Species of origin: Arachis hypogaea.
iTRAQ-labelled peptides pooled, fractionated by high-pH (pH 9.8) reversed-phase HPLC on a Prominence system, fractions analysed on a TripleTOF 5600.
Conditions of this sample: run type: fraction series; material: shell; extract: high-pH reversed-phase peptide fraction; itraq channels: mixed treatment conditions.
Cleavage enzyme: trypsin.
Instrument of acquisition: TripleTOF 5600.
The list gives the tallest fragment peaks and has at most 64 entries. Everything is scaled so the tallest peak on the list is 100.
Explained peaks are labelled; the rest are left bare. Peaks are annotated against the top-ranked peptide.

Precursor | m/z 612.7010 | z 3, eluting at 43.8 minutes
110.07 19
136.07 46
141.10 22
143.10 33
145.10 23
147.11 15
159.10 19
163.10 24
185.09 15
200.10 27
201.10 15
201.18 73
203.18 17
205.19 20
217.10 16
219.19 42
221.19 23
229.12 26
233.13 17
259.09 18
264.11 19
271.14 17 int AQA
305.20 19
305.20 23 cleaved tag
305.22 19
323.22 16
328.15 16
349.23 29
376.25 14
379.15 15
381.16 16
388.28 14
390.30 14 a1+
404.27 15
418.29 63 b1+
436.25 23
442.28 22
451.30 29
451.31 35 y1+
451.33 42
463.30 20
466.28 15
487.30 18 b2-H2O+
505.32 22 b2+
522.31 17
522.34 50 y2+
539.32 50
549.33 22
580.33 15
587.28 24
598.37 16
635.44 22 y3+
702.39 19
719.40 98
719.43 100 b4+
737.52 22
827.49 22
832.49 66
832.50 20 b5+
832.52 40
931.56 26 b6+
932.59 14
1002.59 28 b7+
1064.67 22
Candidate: [iTRAQ8plex]-LSVDLVAQALAK[iTRAQ8plex]
Estimated confidence: near certain, 99%
Also possible: none in contention
PTMs: an iTRAQ 8-plex tag on the N-terminus and an iTRAQ 8-plex tag on K12 | Formula: C69[13C]14H146N20[15N]2O23 | Explained intensity: 25% | Backbone bonds with an ion: 9 of 11 | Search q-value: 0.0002 | Order taken from the database: V3-D4, Q8-A9